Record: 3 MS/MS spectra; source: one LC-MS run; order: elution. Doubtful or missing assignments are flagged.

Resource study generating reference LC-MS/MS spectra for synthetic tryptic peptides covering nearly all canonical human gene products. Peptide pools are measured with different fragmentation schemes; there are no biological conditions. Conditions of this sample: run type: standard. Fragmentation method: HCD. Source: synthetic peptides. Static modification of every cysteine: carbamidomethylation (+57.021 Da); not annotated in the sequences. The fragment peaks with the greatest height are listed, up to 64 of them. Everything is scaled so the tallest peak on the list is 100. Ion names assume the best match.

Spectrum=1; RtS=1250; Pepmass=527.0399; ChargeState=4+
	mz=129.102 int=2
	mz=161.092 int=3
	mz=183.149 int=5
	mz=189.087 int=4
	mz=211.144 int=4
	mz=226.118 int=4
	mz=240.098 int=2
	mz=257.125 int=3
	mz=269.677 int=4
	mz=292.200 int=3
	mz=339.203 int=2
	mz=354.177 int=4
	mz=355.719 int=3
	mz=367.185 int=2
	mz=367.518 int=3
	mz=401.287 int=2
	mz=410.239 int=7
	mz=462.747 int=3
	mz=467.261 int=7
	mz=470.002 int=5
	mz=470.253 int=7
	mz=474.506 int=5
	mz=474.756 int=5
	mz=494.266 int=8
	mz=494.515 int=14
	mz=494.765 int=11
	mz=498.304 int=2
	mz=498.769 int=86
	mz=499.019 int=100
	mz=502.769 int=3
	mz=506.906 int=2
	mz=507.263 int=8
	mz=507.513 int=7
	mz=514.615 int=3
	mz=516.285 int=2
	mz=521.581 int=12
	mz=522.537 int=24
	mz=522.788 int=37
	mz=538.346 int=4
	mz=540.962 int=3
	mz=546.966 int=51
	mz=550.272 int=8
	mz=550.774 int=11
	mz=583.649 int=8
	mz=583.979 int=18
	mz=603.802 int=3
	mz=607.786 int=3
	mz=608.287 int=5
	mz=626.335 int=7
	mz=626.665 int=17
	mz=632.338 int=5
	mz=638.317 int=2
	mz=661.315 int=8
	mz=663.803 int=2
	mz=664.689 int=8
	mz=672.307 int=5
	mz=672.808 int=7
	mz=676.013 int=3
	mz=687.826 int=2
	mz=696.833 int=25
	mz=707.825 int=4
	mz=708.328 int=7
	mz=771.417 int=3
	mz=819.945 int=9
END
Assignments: 401.29 y3+, 538.35 y4+, 269.68 y4++, 355.72 y6++, 410.24 y10+++, 771.42 y13++, 514.62 y13+++, 819.95 y14++, 546.97 y14+++, 632.34 y16+++, 474.51 y16++++, 664.69 y17+++, 498.77 y17++++, 211.14 b2+, 339.20 b3+, 467.26 b4+, 183.15 a2+, 522.54 parent-H2O++++, 522.79 parent-NH3++++, 354.18 internal PQQ, 474.76 y16++++ M+1, 499.02 y17++++ M+1
Best candidate: LPQQPPSEQRPHTAHLLR (99%)
Precursor mass error: +0.7 ppm
Intensity explained: 59%
Cleavages seen: 9 of 17
Measured neutral mass: 2104.130 Da

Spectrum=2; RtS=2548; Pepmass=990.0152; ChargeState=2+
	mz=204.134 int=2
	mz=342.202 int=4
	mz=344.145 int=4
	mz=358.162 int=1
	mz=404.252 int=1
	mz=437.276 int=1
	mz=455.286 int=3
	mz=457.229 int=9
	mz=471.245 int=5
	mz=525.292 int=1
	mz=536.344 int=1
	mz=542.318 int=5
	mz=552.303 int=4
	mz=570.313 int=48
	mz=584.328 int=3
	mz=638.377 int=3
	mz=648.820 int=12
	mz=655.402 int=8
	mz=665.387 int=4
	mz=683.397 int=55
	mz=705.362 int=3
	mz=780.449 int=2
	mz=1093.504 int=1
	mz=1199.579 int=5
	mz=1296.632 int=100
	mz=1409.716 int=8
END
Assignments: 204.13 y2+, 404.25 y4+, 1199.58 y11+, 1296.63 y12+, 648.82 y12++, 1409.72 y13+, 705.36 y13++, 342.20 b3+, 471.25 b4+, 570.31 b5+, 683.40 b6+, 780.45 b7+, 552.30 b5-H2O+, 665.39 b6-H2O+, 542.32 a5+, 655.40 a6+, 344.15 internal DEV, 358.16 internal LDE, 457.23 internal LDEV
Best candidate: LLDEVIPPPDEEEVTVGK (90%)
Precursor mass error: +0.6 ppm
Intensity explained: 95%
Cleavages seen: 7 of 17
Measured neutral mass: 1978.016 Da

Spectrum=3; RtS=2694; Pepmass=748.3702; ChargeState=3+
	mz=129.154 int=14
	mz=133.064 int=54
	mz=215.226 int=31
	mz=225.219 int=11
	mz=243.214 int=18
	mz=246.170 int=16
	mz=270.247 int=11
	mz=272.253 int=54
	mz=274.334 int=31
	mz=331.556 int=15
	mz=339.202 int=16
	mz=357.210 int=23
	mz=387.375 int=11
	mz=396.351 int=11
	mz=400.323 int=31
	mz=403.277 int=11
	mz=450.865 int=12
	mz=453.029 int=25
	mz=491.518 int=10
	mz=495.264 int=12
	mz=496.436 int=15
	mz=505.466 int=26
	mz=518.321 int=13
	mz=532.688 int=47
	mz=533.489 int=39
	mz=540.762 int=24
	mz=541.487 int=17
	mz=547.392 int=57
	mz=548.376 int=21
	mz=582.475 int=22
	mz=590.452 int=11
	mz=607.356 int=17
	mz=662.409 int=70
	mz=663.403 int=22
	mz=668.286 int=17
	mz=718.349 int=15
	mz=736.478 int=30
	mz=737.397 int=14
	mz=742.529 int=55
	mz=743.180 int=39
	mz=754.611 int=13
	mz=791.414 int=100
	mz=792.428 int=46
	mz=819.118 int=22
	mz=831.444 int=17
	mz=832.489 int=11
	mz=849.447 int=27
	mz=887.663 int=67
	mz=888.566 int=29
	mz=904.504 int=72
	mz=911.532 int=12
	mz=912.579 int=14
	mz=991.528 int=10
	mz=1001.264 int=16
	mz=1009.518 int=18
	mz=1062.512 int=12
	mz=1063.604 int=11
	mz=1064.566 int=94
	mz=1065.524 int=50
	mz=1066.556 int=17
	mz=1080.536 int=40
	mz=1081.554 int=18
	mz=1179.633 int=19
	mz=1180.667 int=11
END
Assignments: 791.41 y6+, 904.50 y7+, 849.45 b7+, 540.76 b9++, 718.35 b6-H2O+, 831.44 b7-H2O+, 1062.51 b9-H2O+
Best candidate: ELNLHELCAVCLEDFKPR (60%)
Measured neutral mass: 2242.089 Da